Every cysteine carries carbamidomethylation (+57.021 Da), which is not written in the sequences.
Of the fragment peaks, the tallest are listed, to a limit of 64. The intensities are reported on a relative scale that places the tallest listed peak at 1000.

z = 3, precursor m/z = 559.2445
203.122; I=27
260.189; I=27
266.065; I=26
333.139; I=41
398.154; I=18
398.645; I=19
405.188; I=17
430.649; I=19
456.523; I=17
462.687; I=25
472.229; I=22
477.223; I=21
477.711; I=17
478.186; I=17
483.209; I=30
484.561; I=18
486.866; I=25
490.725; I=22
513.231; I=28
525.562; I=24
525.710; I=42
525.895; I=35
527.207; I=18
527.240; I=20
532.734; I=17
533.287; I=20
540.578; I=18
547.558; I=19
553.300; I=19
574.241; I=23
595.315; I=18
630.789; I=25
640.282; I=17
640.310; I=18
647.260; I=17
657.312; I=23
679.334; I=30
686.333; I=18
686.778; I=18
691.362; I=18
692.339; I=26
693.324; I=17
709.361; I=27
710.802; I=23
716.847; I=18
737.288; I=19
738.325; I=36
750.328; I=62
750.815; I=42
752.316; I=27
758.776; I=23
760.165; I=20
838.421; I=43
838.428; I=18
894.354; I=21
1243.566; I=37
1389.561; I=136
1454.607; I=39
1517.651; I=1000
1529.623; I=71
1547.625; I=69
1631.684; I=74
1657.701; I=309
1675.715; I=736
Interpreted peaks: no ion series assigned
Candidates: unassigned

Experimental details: Digest: trypsin.